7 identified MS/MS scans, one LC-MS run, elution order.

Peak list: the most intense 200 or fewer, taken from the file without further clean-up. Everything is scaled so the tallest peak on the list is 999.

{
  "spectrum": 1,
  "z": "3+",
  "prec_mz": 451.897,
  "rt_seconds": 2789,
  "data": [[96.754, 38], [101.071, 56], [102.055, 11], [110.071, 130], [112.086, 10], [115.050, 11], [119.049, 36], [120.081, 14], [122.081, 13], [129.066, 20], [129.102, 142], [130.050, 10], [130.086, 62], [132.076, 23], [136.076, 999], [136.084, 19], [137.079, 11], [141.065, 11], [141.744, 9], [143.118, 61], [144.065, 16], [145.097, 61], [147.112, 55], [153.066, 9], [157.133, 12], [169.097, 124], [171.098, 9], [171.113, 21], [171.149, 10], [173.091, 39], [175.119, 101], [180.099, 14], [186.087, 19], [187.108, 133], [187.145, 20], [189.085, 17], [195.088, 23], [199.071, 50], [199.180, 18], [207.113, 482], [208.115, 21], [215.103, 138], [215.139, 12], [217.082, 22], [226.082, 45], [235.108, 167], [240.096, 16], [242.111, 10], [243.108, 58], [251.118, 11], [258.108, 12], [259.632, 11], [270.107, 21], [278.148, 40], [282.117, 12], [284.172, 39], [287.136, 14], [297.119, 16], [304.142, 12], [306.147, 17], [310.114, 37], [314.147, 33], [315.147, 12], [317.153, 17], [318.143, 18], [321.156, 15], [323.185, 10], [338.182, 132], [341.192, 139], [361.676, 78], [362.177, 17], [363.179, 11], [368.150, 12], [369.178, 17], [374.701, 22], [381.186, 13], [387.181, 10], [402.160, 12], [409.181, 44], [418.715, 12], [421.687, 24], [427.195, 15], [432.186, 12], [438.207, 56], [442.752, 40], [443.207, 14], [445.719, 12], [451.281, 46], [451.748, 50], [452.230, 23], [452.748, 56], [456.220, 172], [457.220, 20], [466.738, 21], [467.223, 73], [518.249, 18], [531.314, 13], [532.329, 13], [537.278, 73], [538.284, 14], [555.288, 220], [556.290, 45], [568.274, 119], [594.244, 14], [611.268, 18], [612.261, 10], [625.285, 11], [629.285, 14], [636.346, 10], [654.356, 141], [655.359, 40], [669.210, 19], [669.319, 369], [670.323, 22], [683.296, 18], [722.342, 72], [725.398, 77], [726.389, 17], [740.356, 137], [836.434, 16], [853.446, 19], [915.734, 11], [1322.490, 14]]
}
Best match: VDTANQAVVN[Deamidated]GHK, probability 0.99
Backbone bonds with an ion: 9 of 12 | Protein match: Coronin (TRIADDRAFT_36434, B3S666)
Marked peaks: 101.07 imm. Q, 110.07 imm. H, 129.10 y1-18, 130.09 y1-17, 147.11 y1, 171.10 y3^2, 187.11 a2, 215.10 b2, 278.15 y5^2, 284.17 y2, 287.14 int. TAN, 310.11 int. N[Deamidated]GH, 314.15 int. ANQ, 315.15 int. ANQ M+1, 323.19 y3-18, 341.19 y3, 369.18 b4-18, 402.16 int. DTAN, 409.18 int. VN[Deamidated]GH, 418.72 y8-17^2, 438.21 y4-18, 456.22 y4, 457.22 y4 M+1, 555.29 y5, 556.29 y5 M+1, 612.26 b6-17, 629.29 b6, 654.36 y6, 655.36 y6 M+1, 683.30 b7-17, 725.40 y7, 836.43 y8-17, 853.45 y8

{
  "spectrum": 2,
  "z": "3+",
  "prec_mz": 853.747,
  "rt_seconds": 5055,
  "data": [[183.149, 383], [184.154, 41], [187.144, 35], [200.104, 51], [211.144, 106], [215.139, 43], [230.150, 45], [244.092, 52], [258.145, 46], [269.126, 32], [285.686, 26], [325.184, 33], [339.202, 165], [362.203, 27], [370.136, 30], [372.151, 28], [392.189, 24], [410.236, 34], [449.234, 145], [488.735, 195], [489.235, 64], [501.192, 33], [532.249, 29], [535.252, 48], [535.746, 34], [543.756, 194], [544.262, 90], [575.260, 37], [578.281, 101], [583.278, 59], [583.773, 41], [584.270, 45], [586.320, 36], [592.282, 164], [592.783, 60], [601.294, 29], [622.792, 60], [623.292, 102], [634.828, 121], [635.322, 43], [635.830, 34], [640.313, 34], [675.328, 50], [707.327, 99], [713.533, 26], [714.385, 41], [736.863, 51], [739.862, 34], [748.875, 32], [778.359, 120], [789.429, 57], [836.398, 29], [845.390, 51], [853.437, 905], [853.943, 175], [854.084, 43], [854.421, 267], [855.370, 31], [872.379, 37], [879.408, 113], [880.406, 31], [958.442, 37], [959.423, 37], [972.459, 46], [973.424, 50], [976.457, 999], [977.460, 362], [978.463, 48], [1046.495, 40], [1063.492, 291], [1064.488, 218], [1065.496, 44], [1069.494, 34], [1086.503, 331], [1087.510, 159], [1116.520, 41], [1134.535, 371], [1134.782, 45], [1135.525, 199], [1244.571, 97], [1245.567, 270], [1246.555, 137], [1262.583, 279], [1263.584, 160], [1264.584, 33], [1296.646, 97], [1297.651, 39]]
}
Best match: ITKDQQEENPIQASPTAEESSQK picked at isotope +1, probability 0.99
Backbone bonds with an ion: 16 of 22 | Protein match: HTH La-type RNA-binding domain-containing protein (TRIADDRAFT_56647, B3RYR2)
Marked peaks: 183.15 int. PI-28, 184.15 int. PI-28 M+1, 187.14 a2, 200.10 int. QA, 211.14 int. PI, 215.14 b2, 230.15 int. TK, 244.09 int. DQ, 258.15 y2-17, 339.20 int. PIQ, 362.20 y3, 372.15 int. DQQ, 449.23 y4, 488.74 y9^2, 489.24 y9^2 M+1, 501.19 int. DQQE, 532.25 y10^2, 535.25 b9-17^2, 543.76 b9^2, 544.26 b9^2 M+1, 578.28 y5, 583.28 b10-18^2, 586.32 b5, 592.28 b10^2, 592.78 b10^2 M+1, 622.79 y12-18^2, 623.29 y12-17^2, 640.31 b11-17^2, 707.33 y6, 714.39 b6, 736.86 y14^2, 739.86 b13-17^2, 778.36 y7, 879.41 y8, 880.41 y8 M+1, 958.44 y9-18, 959.42 y9-17, 972.46 b8, 976.46 y9, 977.46 y9 M+1, 978.46 y9 M+2, 1046.50 b19-18^2, 1063.49 y10, 1064.49 y10 M+1, 1065.50 y10 M+2, 1069.49 b9-17, 1086.50 b9, 1087.51 b9 M+1, 1116.52 y11-18, 1134.54 y11, 1244.57 y12-18, 1245.57 y12-17, 1262.58 y12, 1263.58 y12 M+1, 1264.58 y12 M+2, 1296.65 b11, 1297.65 b11 M+1

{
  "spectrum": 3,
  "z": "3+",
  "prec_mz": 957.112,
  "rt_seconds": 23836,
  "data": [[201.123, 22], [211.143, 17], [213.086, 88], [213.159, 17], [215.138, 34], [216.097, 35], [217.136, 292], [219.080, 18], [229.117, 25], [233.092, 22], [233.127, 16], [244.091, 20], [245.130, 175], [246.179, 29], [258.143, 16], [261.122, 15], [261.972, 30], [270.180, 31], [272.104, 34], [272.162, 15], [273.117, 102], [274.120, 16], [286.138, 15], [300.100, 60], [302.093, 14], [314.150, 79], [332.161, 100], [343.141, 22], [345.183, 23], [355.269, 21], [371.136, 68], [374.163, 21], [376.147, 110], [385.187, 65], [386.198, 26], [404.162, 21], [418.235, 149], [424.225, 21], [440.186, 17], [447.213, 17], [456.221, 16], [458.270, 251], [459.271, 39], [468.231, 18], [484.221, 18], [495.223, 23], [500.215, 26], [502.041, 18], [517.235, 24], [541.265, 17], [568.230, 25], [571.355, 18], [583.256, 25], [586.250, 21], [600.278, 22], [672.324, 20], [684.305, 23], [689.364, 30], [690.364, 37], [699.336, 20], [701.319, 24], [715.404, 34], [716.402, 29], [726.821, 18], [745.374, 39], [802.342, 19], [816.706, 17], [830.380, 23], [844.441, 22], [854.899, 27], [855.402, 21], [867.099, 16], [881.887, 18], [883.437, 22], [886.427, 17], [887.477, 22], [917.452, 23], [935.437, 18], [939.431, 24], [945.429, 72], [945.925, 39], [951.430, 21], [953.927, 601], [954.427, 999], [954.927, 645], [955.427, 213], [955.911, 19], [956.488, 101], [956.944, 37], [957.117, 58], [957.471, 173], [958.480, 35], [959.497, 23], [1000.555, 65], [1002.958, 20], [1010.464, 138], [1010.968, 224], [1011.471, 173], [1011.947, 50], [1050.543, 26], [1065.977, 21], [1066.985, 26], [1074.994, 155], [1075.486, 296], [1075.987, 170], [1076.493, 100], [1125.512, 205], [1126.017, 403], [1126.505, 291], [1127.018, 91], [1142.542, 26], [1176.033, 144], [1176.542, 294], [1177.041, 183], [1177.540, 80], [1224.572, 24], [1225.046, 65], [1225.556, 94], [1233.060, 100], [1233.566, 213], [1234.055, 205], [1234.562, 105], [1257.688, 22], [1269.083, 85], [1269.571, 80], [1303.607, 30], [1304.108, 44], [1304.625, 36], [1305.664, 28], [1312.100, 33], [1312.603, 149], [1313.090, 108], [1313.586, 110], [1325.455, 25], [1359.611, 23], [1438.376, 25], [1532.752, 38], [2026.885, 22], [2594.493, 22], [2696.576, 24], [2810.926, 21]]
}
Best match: LMSANTTEIPMNIEC[Carbamidomethyl]LMNDRDVSGR picked at isotope +2, probability 0.90
Backbone bonds with an ion: 11 of 24 | Protein match: Uncharacterized protein (TRIADDRAFT_25019, B3RXU7)
Marked peaks: 217.14 a2, 245.13 b2, 273.12 int. SAN, 274.12 int. SAN M+1, 314.15 b3-18, 332.16 b3, 343.14 int. PMN, 345.18 y6^2, 374.16 int. SANT, 385.19 b4-18, 418.24 y4, 456.22 int. IPMN, 500.22 b5-17, 517.24 b5, 600.28 b6-18, 689.36 y6, 690.36 y6 M+1, 701.32 b7-18, 830.38 b8-18, 945.43 y16-17^2, 945.93 y16-17^2 M+1, 953.93 y16^2, 954.43 y16^2 M+1, 954.93 y16^2 M+2, 955.43 y16^2 M+3, 1010.46 y17^2, 1010.97 y17^2 M+1, 1011.47 y17^2 M+2, 1065.98 y18-18^2, 1074.99 y18^2, 1075.49 y18^2 M+1, 1075.99 y18^2 M+2, 1076.49 y18^2 M+3, 1125.51 y19^2, 1126.02 y19^2 M+1, 1176.03 y20^2, 1176.54 y20^2 M+1, 1177.04 y20^2 M+2, 1177.54 y20^2 M+3, 1233.06 y21^2, 1233.57 y21^2 M+1, 1303.61 b12, 1312.10 y23^2, 1312.60 y23^2 M+1

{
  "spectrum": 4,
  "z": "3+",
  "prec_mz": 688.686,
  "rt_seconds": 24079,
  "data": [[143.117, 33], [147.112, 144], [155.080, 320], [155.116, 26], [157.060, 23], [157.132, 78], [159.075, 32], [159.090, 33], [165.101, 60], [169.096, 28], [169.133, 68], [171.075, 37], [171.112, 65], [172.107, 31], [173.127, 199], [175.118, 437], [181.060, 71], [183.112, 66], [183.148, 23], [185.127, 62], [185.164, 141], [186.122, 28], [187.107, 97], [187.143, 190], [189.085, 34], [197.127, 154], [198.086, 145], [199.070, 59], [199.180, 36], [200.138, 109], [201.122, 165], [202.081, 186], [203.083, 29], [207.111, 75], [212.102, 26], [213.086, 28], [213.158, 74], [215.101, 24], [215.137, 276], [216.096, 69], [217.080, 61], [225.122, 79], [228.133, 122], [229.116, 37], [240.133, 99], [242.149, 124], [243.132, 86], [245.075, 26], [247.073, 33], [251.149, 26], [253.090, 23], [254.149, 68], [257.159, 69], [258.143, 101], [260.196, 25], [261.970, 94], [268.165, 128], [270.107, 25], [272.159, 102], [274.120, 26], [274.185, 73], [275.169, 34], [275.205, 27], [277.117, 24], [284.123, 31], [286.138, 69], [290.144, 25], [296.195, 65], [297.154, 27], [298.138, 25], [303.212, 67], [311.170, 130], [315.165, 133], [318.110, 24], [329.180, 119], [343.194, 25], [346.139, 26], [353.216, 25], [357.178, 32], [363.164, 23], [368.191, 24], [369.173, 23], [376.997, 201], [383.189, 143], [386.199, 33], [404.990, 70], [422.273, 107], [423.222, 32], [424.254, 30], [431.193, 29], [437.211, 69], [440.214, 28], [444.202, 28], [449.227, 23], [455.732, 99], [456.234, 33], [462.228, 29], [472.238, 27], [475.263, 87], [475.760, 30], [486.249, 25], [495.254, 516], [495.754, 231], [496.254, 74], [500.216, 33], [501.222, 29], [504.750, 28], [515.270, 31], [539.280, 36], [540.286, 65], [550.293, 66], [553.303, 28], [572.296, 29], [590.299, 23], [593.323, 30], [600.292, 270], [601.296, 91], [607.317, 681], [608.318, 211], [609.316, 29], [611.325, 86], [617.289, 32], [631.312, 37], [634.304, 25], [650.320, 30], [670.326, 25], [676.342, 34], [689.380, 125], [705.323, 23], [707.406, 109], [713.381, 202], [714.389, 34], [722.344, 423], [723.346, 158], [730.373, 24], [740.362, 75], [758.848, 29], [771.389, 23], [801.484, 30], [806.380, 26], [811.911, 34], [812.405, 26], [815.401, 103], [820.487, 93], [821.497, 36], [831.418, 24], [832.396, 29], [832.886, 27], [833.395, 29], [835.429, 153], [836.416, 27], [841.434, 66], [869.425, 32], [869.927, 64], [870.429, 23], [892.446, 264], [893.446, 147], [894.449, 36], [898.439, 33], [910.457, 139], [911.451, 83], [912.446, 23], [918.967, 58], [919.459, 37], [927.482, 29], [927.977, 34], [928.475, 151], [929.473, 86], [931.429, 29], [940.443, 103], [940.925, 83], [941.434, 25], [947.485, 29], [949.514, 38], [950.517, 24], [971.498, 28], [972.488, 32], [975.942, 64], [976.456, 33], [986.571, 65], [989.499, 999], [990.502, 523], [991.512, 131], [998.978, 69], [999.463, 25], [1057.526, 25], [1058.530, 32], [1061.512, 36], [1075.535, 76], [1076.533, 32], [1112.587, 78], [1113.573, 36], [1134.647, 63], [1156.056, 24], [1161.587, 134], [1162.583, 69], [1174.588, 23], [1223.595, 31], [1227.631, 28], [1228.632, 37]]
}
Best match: GAKEDVLQSFPGLN[Deamidated]GLFDR, probability 0.99
Backbone bonds with an ion: 15 of 18 | Protein match: Uncharacterized protein (TRIADDRAFT_63110, B3RW74)
Marked peaks: 143.12 int. GL-28, 155.08 int. PG, 171.11 int. GL, 175.12 y1, 185.16 int. VL-28, 187.11 int. DV-28, 198.09 int. QS-18, 200.14 int. AK, 201.12 int. LN[Deamidated]-28, 213.16 int. VL, 215.10 int. DV, 216.10 int. QS, 217.08 int. ED-28, 229.12 int. LN[Deamidated], 240.13 b3-17, 242.15 int. LQ, 245.08 int. ED, 257.16 b3, 258.14 int. KE, 268.17 int. PGL, 286.14 int. GLN[Deamidated], 290.14 y2, 311.17 int. AKE-18, 329.18 int. AKE, 363.16 int. QSF, 368.19 b4-18, 369.17 b4-17, 383.19 int. PGLN[Deamidated], 386.20 b4, 437.21 y3, 440.21 int. PGLN[Deamidated]G, 455.73 b9-18^2, 456.23 b9-18^2 M+1, 472.24 int. KEDV, 486.25 y9-18^2, 495.25 y9^2, 495.75 y9^2 M+1, 496.25 y9^2 M+2, 550.29 y4, 590.30 y5-17, 600.29 b6, 601.30 b6 M+1, 607.32 y5, 608.32 y5 M+1, 609.32 y5 M+2, 676.34 y12^2, 705.32 y6-17, 713.38 b7, 714.39 b7 M+1, 722.34 y6, 723.35 y6 M+1, 831.42 y15-17^2, 835.43 y7, 841.43 b8, 892.45 y8, 893.45 y8 M+1, 894.45 y8 M+2, 910.46 b9-18, 928.48 b9, 929.47 b9 M+1, 971.50 y9-18, 972.49 y9-17, 989.50 y9, 990.50 y9 M+1, 991.51 y9 M+2, 1057.53 b10-18, 1058.53 b10-18 M+1, 1075.54 b10, 1076.53 b10 M+1, 1223.60 y11

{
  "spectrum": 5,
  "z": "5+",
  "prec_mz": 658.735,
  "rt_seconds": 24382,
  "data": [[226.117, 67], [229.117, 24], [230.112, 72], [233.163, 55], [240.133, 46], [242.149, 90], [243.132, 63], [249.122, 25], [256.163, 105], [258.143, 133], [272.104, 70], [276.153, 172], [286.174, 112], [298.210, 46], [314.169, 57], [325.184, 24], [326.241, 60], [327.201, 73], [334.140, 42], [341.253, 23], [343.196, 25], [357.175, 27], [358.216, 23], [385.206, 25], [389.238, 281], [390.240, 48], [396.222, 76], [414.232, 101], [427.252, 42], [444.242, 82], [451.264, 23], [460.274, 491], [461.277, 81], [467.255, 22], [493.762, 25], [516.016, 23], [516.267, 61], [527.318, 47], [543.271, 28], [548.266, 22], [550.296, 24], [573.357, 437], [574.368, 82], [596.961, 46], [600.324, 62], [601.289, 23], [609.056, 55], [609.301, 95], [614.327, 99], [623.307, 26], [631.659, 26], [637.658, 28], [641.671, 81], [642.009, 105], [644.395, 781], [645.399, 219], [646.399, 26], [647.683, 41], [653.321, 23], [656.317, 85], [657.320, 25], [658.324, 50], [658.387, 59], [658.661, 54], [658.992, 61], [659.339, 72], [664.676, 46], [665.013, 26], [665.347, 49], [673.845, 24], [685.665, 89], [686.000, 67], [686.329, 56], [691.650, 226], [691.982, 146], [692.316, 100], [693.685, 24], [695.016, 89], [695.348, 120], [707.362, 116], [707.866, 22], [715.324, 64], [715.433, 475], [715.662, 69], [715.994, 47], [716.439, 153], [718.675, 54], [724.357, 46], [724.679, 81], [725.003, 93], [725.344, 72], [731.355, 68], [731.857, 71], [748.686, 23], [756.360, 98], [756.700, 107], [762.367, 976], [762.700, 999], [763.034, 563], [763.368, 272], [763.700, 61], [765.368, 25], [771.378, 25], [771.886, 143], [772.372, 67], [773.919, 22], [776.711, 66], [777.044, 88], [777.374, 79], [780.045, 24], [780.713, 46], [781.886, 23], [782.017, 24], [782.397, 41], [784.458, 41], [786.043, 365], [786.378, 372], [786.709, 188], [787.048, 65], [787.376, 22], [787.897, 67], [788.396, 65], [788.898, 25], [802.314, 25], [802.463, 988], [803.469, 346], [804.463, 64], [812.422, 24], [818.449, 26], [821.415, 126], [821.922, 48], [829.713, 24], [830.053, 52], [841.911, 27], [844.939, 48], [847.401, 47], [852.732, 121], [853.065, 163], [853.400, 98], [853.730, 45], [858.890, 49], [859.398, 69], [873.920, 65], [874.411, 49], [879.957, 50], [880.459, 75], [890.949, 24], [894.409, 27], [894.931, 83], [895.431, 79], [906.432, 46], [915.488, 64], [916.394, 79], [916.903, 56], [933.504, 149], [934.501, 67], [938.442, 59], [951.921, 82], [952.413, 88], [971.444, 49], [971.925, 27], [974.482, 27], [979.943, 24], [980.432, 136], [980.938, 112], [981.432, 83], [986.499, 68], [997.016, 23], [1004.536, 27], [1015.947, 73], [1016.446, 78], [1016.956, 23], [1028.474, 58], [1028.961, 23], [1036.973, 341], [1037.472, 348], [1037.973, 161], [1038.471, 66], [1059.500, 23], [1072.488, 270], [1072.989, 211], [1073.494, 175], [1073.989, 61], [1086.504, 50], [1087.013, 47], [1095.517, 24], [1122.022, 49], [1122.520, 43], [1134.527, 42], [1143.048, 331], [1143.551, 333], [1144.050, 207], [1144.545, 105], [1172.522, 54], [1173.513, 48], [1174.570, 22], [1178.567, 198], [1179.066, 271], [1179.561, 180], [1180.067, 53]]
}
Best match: IVLQDIKRPERDEWGSC[Carbamidomethyl]SDAMSAALALEK picked at isotope +1, probability 0.90
Backbone bonds with an ion: 12 of 28 | Protein match: Ferritin (TRIADDRAFT_37648, B3RTK1)
Marked peaks: 229.12 int. DI, 230.11 int. SAA, 242.15 int. LQ, 243.13 int. LE, 256.16 int. AAL, 258.14 y2-18, 276.15 y2, 298.21 int. LAL, 314.17 int. ALE, 326.24 b3, 327.20 int. AALA, 343.20 int. SAAL, 357.18 int. LQD, 358.22 y7^2, 389.24 y3, 390.24 y3 M+1, 427.25 int. LALE, 460.27 y4, 461.28 y4 M+1, 467.26 y9^2, 573.36 y5, 641.67 b16^3, 642.01 b16^3 M+1, 644.40 y6, 645.40 y6 M+1, 646.40 y6 M+2, 695.02 b17^3, 695.35 b17^3 M+1, 715.43 y7, 716.44 y7 M+1, 762.37 b19^3, 762.70 b19^3 M+1, 763.03 b19^3 M+2, 763.37 b19^3 M+3, 784.46 y8-18, 786.04 b20^3, 786.38 b20^3 M+1, 786.71 b20^3 M+2, 787.05 b20^3 M+3, 802.46 y8, 803.47 y8 M+1, 915.49 y9-18, 933.50 y9, 934.50 y9 M+1, 1004.54 y10, 1134.53 b19-17^2, 1143.05 b19^2, 1143.55 b19^2 M+1, 1144.05 b19^2 M+2, 1144.55 b19^2 M+3, 1178.57 b20^2, 1179.07 b20^2 M+1, 1179.56 b20^2 M+2, 1180.07 b20^2 M+3

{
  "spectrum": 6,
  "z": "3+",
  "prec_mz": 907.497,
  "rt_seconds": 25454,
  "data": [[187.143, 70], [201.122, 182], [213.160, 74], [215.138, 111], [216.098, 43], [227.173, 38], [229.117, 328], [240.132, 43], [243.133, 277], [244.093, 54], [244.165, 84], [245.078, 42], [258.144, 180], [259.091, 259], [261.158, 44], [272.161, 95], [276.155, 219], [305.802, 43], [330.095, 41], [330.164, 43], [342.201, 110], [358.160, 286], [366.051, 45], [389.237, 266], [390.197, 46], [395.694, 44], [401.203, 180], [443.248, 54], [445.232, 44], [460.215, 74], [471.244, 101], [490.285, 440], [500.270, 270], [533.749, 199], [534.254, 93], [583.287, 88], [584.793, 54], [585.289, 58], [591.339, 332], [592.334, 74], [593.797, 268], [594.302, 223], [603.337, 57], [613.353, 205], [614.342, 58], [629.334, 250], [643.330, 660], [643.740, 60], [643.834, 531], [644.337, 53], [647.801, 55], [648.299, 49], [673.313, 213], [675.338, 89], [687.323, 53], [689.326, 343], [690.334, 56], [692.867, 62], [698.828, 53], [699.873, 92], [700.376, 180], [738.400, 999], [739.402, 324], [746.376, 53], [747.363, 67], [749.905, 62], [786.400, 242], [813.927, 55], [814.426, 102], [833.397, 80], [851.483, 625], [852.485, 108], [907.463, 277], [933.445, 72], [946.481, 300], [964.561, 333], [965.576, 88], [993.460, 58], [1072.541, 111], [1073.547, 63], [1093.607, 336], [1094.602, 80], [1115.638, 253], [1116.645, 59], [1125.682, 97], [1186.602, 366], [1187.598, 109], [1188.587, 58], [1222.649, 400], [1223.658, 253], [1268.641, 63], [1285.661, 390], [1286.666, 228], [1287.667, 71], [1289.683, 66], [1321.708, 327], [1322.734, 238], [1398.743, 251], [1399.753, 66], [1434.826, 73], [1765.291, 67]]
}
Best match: SALEVLKSDENVIVEEILFTTLEK picked at isotope +1, probability 0.98
Backbone bonds with an ion: 18 of 23 | Protein match: Protein MON2 homolog (TRIADDRAFT_19890, B3RIM7)
Marked peaks: 187.14 int. TL-28, 201.12 int. EV-28, 213.16 int. VL, 215.14 int. TL, 216.10 int. EN-28, 227.17 int. IL, 229.12 int. EV, 243.13 int. LE, 244.09 int. EN, 244.17 a3, 245.08 int. DE, 258.14 y2-18, 259.09 int. EE, 261.16 int. LF, 272.16 b3, 276.16 y2, 342.20 int. LEV, 358.16 int. VEE, 389.24 y3, 401.20 b4, 471.24 int. IVEE, 490.29 y4, 500.27 b5, 584.79 b11-18^2, 585.29 b11-17^2, 591.34 y5, 593.80 b11^2, 594.30 b11^2 M+1, 613.35 b6, 643.33 b12^2, 643.83 b12^2 M+1, 644.34 b12^2 M+2, 699.87 b13^2, 700.38 b13^2 M+1, 738.40 y6, 739.40 y6 M+1, 813.93 b15^2, 814.43 b15^2 M+1, 851.48 y7, 852.49 y7 M+1, 946.48 y16^2, 964.56 y8, 1072.54 b10, 1073.55 b10 M+1, 1093.61 y9, 1094.60 y9 M+1, 1186.60 b11, 1187.60 b11 M+1, 1222.65 y10, 1223.66 y10 M+1, 1268.64 b12-17, 1285.66 b12, 1286.67 b12 M+1, 1287.67 b12 M+2, 1321.71 y11, 1398.74 b13, 1399.75 b13 M+1

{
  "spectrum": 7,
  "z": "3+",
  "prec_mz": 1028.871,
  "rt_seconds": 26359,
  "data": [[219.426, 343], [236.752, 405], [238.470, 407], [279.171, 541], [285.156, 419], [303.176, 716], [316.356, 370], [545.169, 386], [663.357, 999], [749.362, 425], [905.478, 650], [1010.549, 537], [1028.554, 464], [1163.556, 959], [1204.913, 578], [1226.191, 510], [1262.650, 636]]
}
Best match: NAVQELELLNPLTVTDAVEEIENFVQR picked at isotope +1, probability 0.90
Backbone bonds with an ion: 7 of 26 | Protein match: C2 domain-containing protein (TRIADDRAFT_58489, B3S2U9)
Marked peaks: 285.16 b3, 303.18 y2, 663.36 y5, 905.48 y7, 1010.55 b9, 1163.56 y9, 1262.65 y10

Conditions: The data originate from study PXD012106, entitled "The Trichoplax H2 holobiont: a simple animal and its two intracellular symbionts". The sample analysed here came from Trichoplax sp. H2. Conditions of this sample: material: whole animals. Proteins were subjected to digestion with trypsin. Which instrument and fragmentation? Q Exactive and HCD.